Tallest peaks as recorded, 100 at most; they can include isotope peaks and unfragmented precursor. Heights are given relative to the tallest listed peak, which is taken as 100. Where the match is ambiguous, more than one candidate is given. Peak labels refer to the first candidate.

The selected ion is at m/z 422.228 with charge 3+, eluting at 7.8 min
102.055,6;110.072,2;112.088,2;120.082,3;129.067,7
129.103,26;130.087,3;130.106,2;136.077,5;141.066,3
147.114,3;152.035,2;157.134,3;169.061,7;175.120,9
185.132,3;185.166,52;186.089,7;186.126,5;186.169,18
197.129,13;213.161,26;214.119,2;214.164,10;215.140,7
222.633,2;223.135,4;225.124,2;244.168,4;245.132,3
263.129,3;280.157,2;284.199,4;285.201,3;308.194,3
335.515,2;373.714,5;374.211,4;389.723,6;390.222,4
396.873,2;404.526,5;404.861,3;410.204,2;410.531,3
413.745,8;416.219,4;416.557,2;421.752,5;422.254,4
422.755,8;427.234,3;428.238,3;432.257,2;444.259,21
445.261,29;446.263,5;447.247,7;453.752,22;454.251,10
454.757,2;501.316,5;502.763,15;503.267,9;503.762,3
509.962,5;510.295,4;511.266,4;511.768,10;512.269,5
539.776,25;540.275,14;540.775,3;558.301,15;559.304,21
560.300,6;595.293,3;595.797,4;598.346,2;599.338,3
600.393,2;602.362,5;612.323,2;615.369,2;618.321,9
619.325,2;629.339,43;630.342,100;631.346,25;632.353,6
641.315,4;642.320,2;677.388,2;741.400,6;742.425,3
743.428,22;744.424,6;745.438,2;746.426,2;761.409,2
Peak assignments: 102.06 a1, 112.09 imm(R-NH3), 120.08 imm(F), 129.10 y1-H2O, 130.09 y1-NH3, 130.11 y1-H2O isotope, 147.11 y1, 215.14 a2, 225.12 b2-H2O, 373.71 y6 2+, 416.22 parent-H2O 3+, 416.56 parent-H2O 3+ isotope, 432.26 y3, 447.25 y7 2+, 502.76 y8-H2O 2+, 503.27 y8-H2O 2+ isotope, 511.77 y8 2+, 512.27 y8 2+ isotope, 559.30 y9-H2O 2+, 618.32 y5, 619.33 y5 isotope, 629.34 b5-H2O, 746.43 y6
Top candidate: EIEFKGEERK [99%]
Modified residues: none; Formula: C55H89N15O19; Calculated monoisotopic mass: 1263.6459 Da; Share of listed intensity explained: 23%; Backbone bonds with an ion: 6 of 9; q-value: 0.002; Protein: Winged helix-turn-helix DNA-binding domain protein (DEACI_4034, A0A8S0X1L1); Protein positions: 254-263; Species: Acididesulfobacillus acetoxydans; Measured neutral mass: 1263.662 Da
Further peaks fit a co-eluting peptide: VLANPATR, 2+, precursor 421.25. Ions: 175.12 y1, 213.16 b2, 284.20 b3, 444.26 y4, 558.30 y5, 742.43 y7

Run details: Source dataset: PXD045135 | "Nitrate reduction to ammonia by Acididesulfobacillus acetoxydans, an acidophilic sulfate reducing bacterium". Sample: Acididesulfobacillus acetoxydans. Sample details: strain: DSM 29876; material: cells; medium: anoxic basal medium with glycerol and yeast extract; time: mid-exponential phase; treatment: nitrate as electron acceptor (20 mM nitrate). Protein digestion was performed with trypsin. Acquired on Orbitrap Exploris 480 with HCD.